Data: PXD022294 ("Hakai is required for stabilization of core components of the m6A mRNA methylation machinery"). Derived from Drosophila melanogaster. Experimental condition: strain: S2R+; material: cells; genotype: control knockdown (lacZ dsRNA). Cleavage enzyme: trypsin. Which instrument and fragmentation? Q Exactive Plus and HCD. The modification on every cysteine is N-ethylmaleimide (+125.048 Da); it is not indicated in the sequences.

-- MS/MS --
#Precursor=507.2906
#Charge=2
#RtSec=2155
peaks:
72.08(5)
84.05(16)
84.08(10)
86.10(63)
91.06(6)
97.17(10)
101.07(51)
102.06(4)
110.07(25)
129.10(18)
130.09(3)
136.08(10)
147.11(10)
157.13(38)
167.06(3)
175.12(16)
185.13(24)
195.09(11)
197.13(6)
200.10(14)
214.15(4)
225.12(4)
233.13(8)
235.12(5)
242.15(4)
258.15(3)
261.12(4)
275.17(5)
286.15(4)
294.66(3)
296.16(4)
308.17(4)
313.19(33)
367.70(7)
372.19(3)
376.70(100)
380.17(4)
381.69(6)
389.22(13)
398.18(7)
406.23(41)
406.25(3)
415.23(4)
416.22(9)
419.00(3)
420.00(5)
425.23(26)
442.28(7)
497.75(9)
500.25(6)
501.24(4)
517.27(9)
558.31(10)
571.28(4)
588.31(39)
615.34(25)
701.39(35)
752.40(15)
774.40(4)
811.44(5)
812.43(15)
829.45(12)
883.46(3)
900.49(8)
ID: LAQLAQNQK, 0.99
PTMs: none; Formula: C43H76N14O14; Theoretical neutral mass: 1012.5665 Da; Matched intensity: 50%; Bonds covered: 8 of 8; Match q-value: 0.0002; Neutral mass: 1012.567 Da; Residues whose order the peaks leave open: none
Explained peaks: 84.05 is Imm-Q-NH3; 84.08 is Imm-K-NH3; 86.10 is Imm-L/I; 101.07 is Imm-Q; 129.10 is y_1-H2O; 130.09 is y_1-NH3; 147.11 is y_1; 157.13 is a_2; 185.13 is b_2; 258.15 is y_2-NH3; 275.17 is y_2; 286.15 is y_5-NH3^2; 294.66 is y_5^2; 296.16 is b_3-NH3; 313.19 is b_3; 372.19 is y_3-NH3; 389.22 is y_3; 415.23 is y_7^2; 500.25 is y_4-NH3; 517.27 is y_4; 571.28 is y_5-NH3; 588.31 is y_5; 701.39 is y_6; 812.43 is y_7-NH3; 829.45 is y_7; 883.46 is y_8-NH3; 900.49 is y_8